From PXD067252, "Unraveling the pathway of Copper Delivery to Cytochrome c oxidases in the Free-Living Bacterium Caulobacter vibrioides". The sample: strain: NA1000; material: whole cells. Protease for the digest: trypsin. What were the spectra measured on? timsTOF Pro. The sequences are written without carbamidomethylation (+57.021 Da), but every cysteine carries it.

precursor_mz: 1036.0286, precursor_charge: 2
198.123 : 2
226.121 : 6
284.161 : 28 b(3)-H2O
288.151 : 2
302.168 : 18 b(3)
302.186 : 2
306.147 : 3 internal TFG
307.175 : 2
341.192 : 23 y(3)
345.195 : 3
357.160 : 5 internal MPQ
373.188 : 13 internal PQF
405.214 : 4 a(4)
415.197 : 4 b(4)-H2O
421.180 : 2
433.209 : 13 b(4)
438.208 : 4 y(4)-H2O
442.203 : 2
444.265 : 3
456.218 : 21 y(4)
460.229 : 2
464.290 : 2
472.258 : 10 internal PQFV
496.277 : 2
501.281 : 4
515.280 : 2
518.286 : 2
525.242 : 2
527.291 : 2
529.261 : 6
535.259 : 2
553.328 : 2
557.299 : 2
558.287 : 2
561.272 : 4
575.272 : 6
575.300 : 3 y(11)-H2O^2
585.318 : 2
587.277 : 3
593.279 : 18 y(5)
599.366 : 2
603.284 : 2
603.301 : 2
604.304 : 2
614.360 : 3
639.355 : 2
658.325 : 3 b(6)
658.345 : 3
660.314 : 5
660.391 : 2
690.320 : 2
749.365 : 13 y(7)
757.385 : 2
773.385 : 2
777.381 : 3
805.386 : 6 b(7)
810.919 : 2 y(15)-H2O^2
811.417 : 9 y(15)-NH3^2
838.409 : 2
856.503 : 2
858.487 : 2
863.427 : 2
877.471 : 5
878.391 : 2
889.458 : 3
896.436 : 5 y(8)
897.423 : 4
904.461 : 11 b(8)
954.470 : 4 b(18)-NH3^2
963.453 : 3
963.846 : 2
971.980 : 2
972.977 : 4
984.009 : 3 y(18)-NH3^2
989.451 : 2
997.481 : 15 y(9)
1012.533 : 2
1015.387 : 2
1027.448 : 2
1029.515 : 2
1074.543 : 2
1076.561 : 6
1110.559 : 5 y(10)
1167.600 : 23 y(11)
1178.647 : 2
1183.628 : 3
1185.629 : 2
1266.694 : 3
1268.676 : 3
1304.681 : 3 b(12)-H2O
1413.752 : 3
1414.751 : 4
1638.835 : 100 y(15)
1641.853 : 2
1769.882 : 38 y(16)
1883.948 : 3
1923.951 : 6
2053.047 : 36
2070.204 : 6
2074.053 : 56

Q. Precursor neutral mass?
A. (m/z − 1.00728) × 2 = 2070.043 Da.

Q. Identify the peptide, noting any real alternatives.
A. STIMPQFVGLTFGVHN(deam)GHK
Match confidence: 0.95
Other candidates: -

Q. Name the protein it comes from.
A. Small ribosomal subunit protein uS19 (rpsS, B8H4D8), residues 38 to 56.

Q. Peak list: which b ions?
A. b3, b4, b6, b7 and b8.